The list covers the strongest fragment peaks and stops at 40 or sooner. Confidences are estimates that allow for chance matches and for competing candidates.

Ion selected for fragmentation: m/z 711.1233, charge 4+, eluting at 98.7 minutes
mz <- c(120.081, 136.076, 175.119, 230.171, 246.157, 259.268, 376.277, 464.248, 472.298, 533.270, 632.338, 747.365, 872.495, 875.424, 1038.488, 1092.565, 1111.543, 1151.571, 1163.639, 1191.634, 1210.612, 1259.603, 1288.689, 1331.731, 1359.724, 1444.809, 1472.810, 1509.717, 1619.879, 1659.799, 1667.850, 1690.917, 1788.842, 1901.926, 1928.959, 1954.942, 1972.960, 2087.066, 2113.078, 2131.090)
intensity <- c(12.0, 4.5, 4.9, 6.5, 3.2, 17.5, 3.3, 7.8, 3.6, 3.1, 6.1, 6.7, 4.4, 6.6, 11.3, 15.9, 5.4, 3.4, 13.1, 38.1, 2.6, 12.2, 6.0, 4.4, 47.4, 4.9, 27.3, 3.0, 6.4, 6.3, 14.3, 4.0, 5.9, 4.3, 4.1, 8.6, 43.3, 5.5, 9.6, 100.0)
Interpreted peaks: {"1359.724": "b11", "1191.634": "b9", "1472.810": "b12", "1092.565": "b8", "1163.639": "a9", "120.081": "immonium F", "1038.488": "y9", "747.365": "y7", "875.424": "y8", "230.171": "whole tag", "1619.879": "b13", "632.338": "y6", "1288.689": "b10", "1444.809": "a12", "175.119": "y1", "136.076": "immonium Y", "1331.731": "a11", "1690.917": "b14", "1151.571": "y10", "246.157": "y2", "533.270": "y5"}
Candidate: (tmt)-RTYEQGAGVPALFAIYQDVTGEAR
Certainty: confident
Next best: n/a
Calculated monoisotopic mass: 2840.4660 Da
Error: -0.7 ppm
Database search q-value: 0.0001
From protein: Ketol-acid reductoisomerase (NADP(+)) (ilvC, P37253)
Protein's organism: Bacillus subtilis
Precursor neutral mass: 2840.464 Da

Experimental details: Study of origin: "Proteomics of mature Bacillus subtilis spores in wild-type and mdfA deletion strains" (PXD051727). This one is from Bacillus subtilis PY79. Spores lysed in 8 M urea, reduced with TCEP, alkylated with chloroacetamide, digested with LysC and trypsin, C18 desalted, TMT10plex labelled, high-pH reversed-phase fractionated into 8 fractions; nano-UPLC C18 with Orbitrap Fusion Lumos HCD data-dependent acquisition. The sample: strain: PY79; material: mature spores; extract: high pH reversed-phase peptide fraction; fraction: 4. Digestion: trypsin.